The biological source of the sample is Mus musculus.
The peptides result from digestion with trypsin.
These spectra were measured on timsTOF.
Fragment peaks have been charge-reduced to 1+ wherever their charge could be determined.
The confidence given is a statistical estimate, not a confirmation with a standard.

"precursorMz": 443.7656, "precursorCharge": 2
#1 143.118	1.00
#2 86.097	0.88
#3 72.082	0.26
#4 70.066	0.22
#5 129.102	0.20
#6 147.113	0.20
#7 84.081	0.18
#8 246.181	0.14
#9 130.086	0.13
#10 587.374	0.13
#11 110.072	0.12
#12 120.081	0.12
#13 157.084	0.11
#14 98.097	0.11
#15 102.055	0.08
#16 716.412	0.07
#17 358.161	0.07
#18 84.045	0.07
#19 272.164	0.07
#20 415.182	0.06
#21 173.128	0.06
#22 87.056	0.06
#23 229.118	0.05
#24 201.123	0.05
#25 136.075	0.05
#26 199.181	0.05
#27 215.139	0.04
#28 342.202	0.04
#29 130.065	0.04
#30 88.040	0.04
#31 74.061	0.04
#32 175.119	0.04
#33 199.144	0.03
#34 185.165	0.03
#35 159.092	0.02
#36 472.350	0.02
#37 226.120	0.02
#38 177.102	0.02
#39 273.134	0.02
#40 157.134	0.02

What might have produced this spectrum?
[+57.0215]-LEDLIVK, probable, 90%

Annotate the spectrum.
  72.082 imm V
  84.045 imm E-18
  84.081 imm K-17
  86.097 imm L/I
  88.040 imm D
  102.055 imm E
  129.102 y1-18
  130.086 y1-17
  143.118 a1
  147.113 y1
  201.123 internal DL-28
  229.118 internal DL
  246.181 y2
  272.164 a2
  342.202 internal DLI
  358.161 internal EDL
  415.182 b3
  472.350 y4
  587.374 y5
  716.412 y6